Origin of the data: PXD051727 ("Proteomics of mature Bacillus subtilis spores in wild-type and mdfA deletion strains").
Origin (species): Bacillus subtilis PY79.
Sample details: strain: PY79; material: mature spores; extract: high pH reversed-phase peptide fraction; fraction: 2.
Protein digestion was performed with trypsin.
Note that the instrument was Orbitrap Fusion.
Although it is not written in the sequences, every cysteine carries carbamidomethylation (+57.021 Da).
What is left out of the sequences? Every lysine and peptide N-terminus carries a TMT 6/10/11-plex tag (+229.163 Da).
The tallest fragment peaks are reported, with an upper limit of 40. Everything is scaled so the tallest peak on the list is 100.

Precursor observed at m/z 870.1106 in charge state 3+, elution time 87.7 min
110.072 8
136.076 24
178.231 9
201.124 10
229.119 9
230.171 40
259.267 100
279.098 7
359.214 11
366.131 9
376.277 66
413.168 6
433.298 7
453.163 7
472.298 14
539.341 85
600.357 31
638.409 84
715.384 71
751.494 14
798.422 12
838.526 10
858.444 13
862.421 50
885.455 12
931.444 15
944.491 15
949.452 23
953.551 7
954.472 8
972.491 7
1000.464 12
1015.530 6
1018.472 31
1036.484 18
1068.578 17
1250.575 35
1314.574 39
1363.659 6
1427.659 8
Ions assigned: y1 at 376.28, y2 at 539.34, y3 at 638.41, y4 at 751.49, y5 at 838.53, y6 at 953.55, y7 at 1068.58, b1 at 359.21, b2 at 472.30, b3 at 600.36, b4 at 715.38, b5 at 862.42, b6 at 949.45, b7 at 1036.48, b9 at 1314.57, b10 at 1427.66, b5-CH4SO at 798.42, b6-CH4SO at 885.46, b6-H2O at 931.44, b7-CH4SO at 972.49, b7-H2O at 1018.47, b9-CH4SO at 1250.58, b10-CH4SO at 1363.66, internal SI at 201.12, internal DL at 229.12, internal YD at 279.10, internal SYD at 366.13, internal SSYD at 453.16, imm(Y) at 136.08, cleaved tag at 230.17
Best match: ELQDM(ox)SSYDLLDDSIVYK
ID confidence: 99%
Calculated mass: 2607.3031 Da
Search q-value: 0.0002
Protein match: DNA integrity scanning protein DisA (disA, P37573)
Position in protein: 258-275
Organism: Bacillus subtilis
Residues whose order the peaks leave open: Y8-D9